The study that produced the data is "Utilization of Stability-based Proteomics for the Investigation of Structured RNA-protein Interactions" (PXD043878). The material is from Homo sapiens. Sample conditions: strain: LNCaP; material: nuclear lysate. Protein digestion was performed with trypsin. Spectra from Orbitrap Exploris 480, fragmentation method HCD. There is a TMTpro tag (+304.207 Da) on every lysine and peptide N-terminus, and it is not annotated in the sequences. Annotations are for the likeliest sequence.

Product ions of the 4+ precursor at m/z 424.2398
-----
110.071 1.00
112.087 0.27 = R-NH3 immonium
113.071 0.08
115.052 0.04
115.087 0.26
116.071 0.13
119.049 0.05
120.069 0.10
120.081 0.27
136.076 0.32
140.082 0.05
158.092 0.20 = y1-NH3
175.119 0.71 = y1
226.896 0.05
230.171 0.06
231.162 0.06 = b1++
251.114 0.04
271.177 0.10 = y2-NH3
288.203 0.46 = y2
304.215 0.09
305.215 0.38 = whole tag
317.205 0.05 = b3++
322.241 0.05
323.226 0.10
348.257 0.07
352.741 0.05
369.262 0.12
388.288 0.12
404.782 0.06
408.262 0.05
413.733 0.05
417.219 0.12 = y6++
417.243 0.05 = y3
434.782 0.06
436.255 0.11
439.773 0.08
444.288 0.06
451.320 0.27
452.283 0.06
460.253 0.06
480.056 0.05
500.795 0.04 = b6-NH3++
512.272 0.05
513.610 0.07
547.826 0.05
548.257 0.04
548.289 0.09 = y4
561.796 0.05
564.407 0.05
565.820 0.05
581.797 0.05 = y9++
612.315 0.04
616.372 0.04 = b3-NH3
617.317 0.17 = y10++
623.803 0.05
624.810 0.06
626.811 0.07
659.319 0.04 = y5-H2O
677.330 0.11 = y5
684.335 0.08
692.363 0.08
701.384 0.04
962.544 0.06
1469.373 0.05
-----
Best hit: RATVEREMELR (prob. 0.99)
Modified residues: only the fixed ones | Elemental formula: C64[13C]7H125N21[15N]2O22S | Share of listed intensity explained: 38% | Bonds covered: 9 of 10 | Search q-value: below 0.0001 | Observed mass: 1692.930 Da | Order not shown by the fragments: V4-E5